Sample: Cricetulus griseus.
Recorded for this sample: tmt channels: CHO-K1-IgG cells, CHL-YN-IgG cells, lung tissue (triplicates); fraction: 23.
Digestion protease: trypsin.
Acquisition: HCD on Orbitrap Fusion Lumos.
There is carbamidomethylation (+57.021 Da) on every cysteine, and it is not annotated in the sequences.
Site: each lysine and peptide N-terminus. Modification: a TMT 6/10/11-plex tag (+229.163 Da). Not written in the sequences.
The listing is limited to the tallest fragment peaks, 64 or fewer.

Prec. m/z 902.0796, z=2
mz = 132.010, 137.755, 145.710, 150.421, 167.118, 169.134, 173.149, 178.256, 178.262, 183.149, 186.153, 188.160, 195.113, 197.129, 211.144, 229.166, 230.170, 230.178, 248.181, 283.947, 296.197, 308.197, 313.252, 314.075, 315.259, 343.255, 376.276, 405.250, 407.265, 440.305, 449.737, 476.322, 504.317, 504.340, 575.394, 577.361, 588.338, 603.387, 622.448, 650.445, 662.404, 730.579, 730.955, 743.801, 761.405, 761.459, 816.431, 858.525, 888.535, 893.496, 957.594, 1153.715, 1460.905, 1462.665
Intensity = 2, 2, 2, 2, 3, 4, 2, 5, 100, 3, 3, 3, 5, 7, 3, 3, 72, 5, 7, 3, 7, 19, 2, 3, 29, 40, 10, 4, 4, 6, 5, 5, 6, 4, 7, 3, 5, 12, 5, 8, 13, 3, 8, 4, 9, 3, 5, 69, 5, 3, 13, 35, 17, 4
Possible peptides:
#1 LPPIPVVPVSAQK	99%
Modifications: only the fixed ones | Monoisotopic mass: 1802.1435 Da | Error: +0.6 ppm | Explained intensity: 67% | Bond coverage: 8 of 12 | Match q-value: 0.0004 | Order not shown by the fragments: P3-I4, P5-V6, P8-V9, S10-A11
Peak annotations:
y1 376.276
y2 504.340
y4 662.404
y6 858.525
y7 957.594
y9 1153.715
y9^2 577.361
y12 1460.905
y12^2 730.955
b1 343.255
b2 440.305
b4 650.445
a1 315.259
a4 622.448
int PP-CO 167.118
int PV-CO 169.134
int PI-CO 183.149
int PP 195.113
int PV 197.129
int PI 211.144
int PVV 296.197
int PPI 308.197
int PPIP 405.250
int PIPV 407.265
int PPIPV 504.317
int PPIPVV 603.387
cleaved tag 230.170